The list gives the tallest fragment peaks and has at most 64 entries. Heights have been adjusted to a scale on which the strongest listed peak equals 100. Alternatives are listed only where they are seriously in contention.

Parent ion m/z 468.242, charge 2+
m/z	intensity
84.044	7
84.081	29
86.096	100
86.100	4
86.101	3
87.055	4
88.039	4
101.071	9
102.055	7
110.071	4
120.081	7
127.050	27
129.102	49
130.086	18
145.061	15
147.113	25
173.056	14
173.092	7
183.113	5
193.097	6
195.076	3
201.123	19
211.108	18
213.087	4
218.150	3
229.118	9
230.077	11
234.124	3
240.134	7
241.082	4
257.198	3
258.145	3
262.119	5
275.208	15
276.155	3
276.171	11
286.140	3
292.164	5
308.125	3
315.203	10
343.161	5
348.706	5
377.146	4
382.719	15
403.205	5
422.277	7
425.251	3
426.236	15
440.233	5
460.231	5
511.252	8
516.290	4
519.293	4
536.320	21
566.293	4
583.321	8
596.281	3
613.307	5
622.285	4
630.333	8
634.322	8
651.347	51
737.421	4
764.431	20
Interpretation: [Acetyl]-ELN[Deamidated]NFKK
Chance of being right: 0.90
Modified residues: acetylation on the N-terminus and deamidation on N3; Molecular formula: C42H66N10O14; Calculated monoisotopic mass: 934.4760 Da; Order not shown by the fragments: none
Fragment ions: E-H2O immonium = 84.044; K-NH3 immonium = 84.081; L/I immonium = 86.096; N immonium = 87.055; E immonium = 102.055; F immonium = 120.081; y1-H2O = 129.102; y1-NH3 = 130.086; y1 = 147.113; internal-LN[Deamidated]-CO = 201.123; internal-LN[Deamidated] = 229.118; internal-N[Deamidated]N = 230.077; internal-NF-CO = 234.124; y2-H2O = 257.198; internal-NF = 262.119; y2 = 275.208; internal-FK = 276.171; internal-LN[Deamidated]N = 343.161; internal-N[Deamidated]NF = 377.146; y6++ = 382.719; y3 = 422.277; y4-NH3 = 519.293; y4 = 536.320; y5-NH3 = 634.322; y5 = 651.347; y6 = 764.431

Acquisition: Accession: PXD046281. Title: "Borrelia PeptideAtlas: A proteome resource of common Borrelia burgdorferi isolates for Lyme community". The sample under study is from Borreliella burgdorferi. The sample: run type: fraction series; strain: B31-5A4; extract: total proteome, high pH reversed-phase fractionation; fraction: fraction 9.